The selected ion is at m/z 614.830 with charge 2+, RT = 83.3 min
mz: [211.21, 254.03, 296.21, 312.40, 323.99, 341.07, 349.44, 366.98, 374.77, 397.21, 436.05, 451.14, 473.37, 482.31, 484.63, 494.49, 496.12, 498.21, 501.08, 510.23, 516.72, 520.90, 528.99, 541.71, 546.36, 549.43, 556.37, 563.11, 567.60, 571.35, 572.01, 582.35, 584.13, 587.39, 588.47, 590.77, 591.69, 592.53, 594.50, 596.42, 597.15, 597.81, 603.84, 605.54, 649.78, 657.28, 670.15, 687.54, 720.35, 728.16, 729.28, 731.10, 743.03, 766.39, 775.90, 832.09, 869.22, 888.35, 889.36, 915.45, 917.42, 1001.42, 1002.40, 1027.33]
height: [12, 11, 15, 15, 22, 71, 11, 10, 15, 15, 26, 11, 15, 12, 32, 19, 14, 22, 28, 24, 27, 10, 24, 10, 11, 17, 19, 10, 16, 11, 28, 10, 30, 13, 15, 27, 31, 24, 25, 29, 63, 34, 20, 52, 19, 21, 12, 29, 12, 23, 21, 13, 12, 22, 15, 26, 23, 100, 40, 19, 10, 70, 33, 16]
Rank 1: NLIC(cam)AFLTDR(+6) (confidence 0.99)
Modifications: carbamidomethylation on C4 and a heavy SILAC label on R10 | Chemical formula: C47[13C]6H87N15O16S | Calculated monoisotopic mass: 1227.6377 Da | Share of listed intensity explained: 36% | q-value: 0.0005 | Precursor neutral mass: 1227.645 Da | Order taken from the database: N1-L2, D9-R10
Fragment ions:
296.21: y2
397.21: y3
510.23: y4
657.28: y5
728.16: y6
888.35: y7
1001.42: y8
341.07: b3
501.08: b4
572.01: b5
323.99: b3-NH3
605.54: parent-H2O++
889.36: y7 isotope
1002.40: y8 isotope

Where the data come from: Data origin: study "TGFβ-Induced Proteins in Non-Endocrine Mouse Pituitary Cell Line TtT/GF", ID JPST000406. Taxonomy: Mus musculus. Recorded for this sample: strain: TtT/GF; material: cultured cells; silac mix: vehicle (light) and SB431542 TGFβ receptor I inhibitor (heavy); fraction: fraction 8. The sample was digested using trypsin. Mass spectrometer: LTQ Orbitrap. MS2 resolution: low (0.5 m/z tolerance).